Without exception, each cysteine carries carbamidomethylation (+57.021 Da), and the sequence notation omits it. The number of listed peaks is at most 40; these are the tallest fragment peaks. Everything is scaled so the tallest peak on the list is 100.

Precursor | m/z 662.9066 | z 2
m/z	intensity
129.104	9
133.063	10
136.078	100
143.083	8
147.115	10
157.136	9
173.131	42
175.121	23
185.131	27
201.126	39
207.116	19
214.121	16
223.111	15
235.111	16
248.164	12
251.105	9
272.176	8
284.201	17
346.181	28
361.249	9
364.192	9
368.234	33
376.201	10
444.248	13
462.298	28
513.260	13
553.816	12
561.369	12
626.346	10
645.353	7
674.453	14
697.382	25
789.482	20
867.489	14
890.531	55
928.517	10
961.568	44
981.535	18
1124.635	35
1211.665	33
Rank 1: LAVINEKLPTLN (high, 90%)
Modified residues: none | Chemical formula: C60H105N15O18 | Bonds covered: 5 of 11 | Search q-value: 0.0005 | Species: Carnobacterium maltaromaticum | Measured neutral mass: 1323.799 Da | Order not shown by the fragments: L1-A2, N5-L8, P9-L11
Fragment assignments:
129.104	9	unassigned
133.063	10	y1
136.078	100	unassigned
143.083	8	unassigned
147.115	10	unassigned
157.136	9	a2
173.131	42	unassigned
175.121	23	unassigned
185.131	27	b2
201.126	39	unassigned
207.116	19	unassigned
214.121	16	unassigned
223.111	15	unassigned
235.111	16	unassigned
248.164	12	unassigned
251.105	9	unassigned
272.176	8	unassigned
284.201	17	b3
346.181	28	unassigned
361.249	9	unassigned
364.192	9	unassigned
368.234	33	unassigned
376.201	10	unassigned
444.248	13	y4
462.298	28	unassigned
513.260	13	unassigned
553.816	12	unassigned
561.369	12	unassigned
626.346	10	unassigned
645.353	7	unassigned
674.453	14	unassigned
697.382	25	unassigned
789.482	20	unassigned
867.489	14	unassigned
890.531	55	unassigned
928.517	10	y8
961.568	44	unassigned
981.535	18	unassigned
1124.635	35	unassigned
1211.665	33	unassigned
Likely co-fragmented peptide: ISYATDLVTLTK, 2+, precursor 662.88. Ions: y1 147.115, b2 201.126, y2 248.164, y3 361.249, b3 364.192, y4 462.298, y5 561.369, y6 674.453, y7 789.482, y8 890.531, y9 961.568, y10 1124.635, y11 1211.665

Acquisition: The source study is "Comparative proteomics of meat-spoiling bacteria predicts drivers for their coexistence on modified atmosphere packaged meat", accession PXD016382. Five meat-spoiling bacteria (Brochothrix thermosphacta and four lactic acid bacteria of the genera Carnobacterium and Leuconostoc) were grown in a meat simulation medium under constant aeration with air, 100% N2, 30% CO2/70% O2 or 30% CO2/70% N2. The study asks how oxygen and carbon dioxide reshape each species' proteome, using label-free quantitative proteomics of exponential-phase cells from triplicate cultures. Conditions of this sample: material: bacterial cells; medium: meat simulation medium; time: exponential growth phase. Digestion: trypsin. The instrument was Q Exactive HF-X, and the fragmentation method was HCD.